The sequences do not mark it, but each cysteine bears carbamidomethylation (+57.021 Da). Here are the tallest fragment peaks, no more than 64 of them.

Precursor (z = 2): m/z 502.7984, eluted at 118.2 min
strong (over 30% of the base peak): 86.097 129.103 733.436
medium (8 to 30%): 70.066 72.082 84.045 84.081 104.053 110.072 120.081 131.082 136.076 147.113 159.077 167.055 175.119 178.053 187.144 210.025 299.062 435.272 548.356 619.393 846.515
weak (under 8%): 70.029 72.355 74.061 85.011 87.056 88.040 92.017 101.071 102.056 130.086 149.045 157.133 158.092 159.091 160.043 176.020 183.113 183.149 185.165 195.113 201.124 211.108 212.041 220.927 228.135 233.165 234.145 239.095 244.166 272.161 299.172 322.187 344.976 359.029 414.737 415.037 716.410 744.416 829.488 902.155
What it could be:
#1 SALNALLFR (prob. 99%)
PTMs: none
Molecular formula: C46H77N13O12
Mass error: +0.8 ppm
Matched intensity: 44%
Neutral mass: 1003.582 Da
Peak assignments:
| m/z | ion |
|---|---|
| 86.097 | imm(L/I) |
| 87.056 | imm(N) |
| 120.081 | imm(F) |
| 131.082 | a2 |
| 158.092 | y1-NH3 |
| 159.077 | b2 |
| 175.119 | y1 |
| 228.135 | int. LN |
| 244.166 | a3 |
| 272.161 | b3 |
| 299.172 | int. ALN |
| 322.187 | y2 |
| 435.272 | y3 |
| 548.356 | y4 |
| 619.393 | y5 |
| 716.410 | y6-NH3 |
| 733.436 | y6 |
| 829.488 | y7-NH3 |
| 846.515 | y7 |

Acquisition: Source organism: Arabidopsis thaliana. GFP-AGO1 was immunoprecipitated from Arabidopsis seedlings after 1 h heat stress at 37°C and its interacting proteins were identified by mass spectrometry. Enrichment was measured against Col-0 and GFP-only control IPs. Experimental condition: material: seedlings, GFP immunoprecipitate. Digestion of the proteins employed trypsin. The mass spectrometer was Q Exactive Plus.